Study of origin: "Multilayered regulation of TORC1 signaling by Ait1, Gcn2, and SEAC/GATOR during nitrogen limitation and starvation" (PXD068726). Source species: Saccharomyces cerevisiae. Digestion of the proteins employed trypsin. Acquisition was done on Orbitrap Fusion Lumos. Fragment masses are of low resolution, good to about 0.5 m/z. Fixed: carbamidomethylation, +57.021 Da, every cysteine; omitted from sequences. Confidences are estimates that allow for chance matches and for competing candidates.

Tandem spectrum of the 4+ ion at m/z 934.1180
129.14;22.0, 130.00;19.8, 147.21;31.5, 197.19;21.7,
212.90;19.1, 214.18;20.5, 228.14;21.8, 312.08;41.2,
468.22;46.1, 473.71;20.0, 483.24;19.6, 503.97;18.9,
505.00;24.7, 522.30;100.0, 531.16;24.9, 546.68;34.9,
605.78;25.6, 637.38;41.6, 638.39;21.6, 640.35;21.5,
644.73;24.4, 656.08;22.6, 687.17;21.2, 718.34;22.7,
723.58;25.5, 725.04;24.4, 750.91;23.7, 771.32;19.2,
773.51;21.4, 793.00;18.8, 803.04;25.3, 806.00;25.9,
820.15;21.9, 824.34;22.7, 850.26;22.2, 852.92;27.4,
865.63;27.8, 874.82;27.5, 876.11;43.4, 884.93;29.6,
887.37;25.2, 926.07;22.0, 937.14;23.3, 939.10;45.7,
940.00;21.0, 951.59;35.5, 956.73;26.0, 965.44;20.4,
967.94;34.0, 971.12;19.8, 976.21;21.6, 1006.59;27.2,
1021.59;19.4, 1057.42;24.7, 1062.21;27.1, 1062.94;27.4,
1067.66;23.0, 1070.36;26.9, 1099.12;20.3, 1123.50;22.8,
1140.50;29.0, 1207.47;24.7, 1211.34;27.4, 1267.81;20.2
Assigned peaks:
522.30  y4
637.38  y5 +D
850.26  y7 +NV
965.44  y8 +D
483.24  y8^2
718.34  y6-H2O
214.18  b3-H3PO4
531.16  b6-H3PO4
473.71  b10-H3PO4^2
1099.12  b22-H3PO4^2
312.08  b3 or y2
638.39  y5 isotope
Peptide: SGS[Phospho]TTDDDKGSDKEDVM[Oxidation]GDGSNDDDEDNVDPLHR
Probability: 25%
Also possible: S[Phospho]GSTTDDDKGSDKEDVM[Oxidation]GDGSNDDDEDNVDPLHR, probability 25%; SGSTTDDDKGSDKEDVM[Oxidation]GDGS[Phospho]NDDDEDNVDPLHR, probability 10%; SGSTT[Phospho]DDDKGSDKEDVM[Oxidation]GDGSNDDDEDNVDPLHR, probability 10%; another sequence or form, probability 30%
These differ only in where the modification sits.
Neutral mass: 3732.443 Da